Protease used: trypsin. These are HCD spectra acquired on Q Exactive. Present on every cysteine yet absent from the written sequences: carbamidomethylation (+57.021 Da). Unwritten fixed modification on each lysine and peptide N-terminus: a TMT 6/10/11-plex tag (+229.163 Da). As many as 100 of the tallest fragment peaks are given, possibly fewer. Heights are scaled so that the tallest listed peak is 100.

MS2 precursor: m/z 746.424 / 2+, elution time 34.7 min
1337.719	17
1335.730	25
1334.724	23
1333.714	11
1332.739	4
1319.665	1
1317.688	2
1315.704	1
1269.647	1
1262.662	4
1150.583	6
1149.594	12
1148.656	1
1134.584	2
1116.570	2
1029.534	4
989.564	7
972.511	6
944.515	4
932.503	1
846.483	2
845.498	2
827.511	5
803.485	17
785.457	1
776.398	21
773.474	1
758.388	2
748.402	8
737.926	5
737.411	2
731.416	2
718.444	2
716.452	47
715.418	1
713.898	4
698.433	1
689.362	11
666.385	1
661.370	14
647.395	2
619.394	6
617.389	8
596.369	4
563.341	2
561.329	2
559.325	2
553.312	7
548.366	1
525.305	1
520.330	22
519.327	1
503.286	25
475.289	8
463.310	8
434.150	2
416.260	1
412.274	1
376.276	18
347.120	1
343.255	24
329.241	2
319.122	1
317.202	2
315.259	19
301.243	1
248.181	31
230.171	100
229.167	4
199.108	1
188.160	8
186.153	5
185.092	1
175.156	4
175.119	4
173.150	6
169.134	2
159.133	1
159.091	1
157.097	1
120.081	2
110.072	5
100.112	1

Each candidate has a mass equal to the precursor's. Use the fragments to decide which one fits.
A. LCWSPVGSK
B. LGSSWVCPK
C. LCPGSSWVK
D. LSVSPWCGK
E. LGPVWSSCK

A, namely LCWSPVGSK. Tally of matched b and y ions: 15 for A, 4 for B, 6 for C, 4 for D and 4 for E.

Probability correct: 99%
Marked peaks: 157.097 -> VG internal, 159.091 -> W immonium, 185.092 -> SP internal, 230.171 -> cleaved tag, 315.259 -> a1, 319.122 -> CW-CO internal, 343.255 -> b1, 347.120 -> CW internal, 376.276 -> y1, 434.150 -> CWS internal, 463.310 -> y2, 475.289 -> a2, 503.286 -> b2, 520.330 -> y3, 619.394 -> y4, 661.370 -> a3, 689.362 -> b3, 716.452 -> y5, 748.402 -> a4, 758.388 -> b4-H2O, 776.398 -> b4, 803.485 -> y6, 972.511 -> b6, 989.564 -> y7, 1029.534 -> b7, 1116.570 -> b8, 1149.594 -> y8